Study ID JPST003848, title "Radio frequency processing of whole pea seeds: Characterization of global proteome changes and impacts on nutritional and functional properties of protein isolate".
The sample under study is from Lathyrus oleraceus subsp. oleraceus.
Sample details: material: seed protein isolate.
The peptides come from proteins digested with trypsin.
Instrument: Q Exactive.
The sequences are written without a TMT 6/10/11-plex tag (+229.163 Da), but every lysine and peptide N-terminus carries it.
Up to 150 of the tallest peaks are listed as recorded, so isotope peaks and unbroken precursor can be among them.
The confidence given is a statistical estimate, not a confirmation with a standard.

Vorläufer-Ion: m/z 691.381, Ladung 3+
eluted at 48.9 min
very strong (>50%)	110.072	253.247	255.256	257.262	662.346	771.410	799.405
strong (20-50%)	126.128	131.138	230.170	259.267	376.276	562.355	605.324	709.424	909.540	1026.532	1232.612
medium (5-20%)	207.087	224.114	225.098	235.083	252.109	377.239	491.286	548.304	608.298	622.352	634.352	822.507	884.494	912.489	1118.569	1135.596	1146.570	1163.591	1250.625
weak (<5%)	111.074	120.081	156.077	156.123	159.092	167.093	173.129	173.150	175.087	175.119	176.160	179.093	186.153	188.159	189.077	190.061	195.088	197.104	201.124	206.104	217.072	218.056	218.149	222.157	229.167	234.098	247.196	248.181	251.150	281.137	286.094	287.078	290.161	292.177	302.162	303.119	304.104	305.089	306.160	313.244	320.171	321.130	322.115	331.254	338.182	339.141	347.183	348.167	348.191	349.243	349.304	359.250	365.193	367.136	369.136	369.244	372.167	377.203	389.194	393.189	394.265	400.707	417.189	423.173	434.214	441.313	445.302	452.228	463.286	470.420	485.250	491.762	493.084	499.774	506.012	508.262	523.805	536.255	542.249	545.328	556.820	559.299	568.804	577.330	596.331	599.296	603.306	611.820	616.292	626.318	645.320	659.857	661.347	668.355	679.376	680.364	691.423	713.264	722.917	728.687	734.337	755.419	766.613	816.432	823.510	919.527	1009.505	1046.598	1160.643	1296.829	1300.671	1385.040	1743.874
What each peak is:
* 376.28 = y1 +K
* 562.36 = y2 +W
* 709.42 = y3 +F
* 822.51 = y4 +I
* 909.54 = y5 +S
* 1046.60 = y6 +H
* 523.81 = y6++
* 1160.64 = y7 +N
* 377.24 = b1 +F
* 491.29 = b2 +N
* 548.30 = b3 +G
* 605.32 = b4 +G
* 662.35 = b5 +G
* 799.41 = b6 +H
* 912.49 = b7 +I
* 1026.53 = b8 +N
* 1163.59 = b9 +H
* 1250.63 = b10 +S
* 359.25 = y1-NH3
* 545.33 = y2-NH3
* 645.32 = b5-NH3
* 1009.51 = b8-NH3
* 1146.57 = b9-NH3
* 1232.61 = b10-H2O
* 349.24 = a1
* 463.29 = a2
* 577.33 = a4
* 634.35 = a5
* 771.41 = a6
* 884.49 = a7
* 1135.60 = a9
* 167.09 = internal GH-CO
* 173.13 = internal SI-CO
* 195.09 = internal GH
* 197.10 = internal HS-CO
* 201.12 = internal SI
* 207.09 = internal HS-H2O
* 224.11 = internal NH-CO
* 225.10 = internal HS
* 251.15 = internal HI
* 252.11 = internal NH
* 320.17 = internal HSI-H2O
* 321.13 = internal NHS-H2O
* 338.18 = internal HSI
* 339.14 = internal NHS
* 348.19 = internal SIF
* 365.19 = internal HIN
* 452.23 = internal INHS
* 485.25 = internal HSIF
* 110.07 = H immonium
* 120.08 = F immonium
* 159.09 = W immonium
* 230.17 = tag ion
* 126.13 = reporter
* 131.14 = reporter
* 111.07 = H immonium M+1
* 823.51 = y4 M+1
Rank 1: FNGGGHINHSIFWK
Probability correct: 0.99
PTMs: only the fixed ones | Chemical formula: C92[13C]8H144N24[15N]2O22 | Calculated monoisotopic mass: 2071.1158 Da | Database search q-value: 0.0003 | Neutral mass: 2071.121 Da | Residues whose order the peaks leave open: none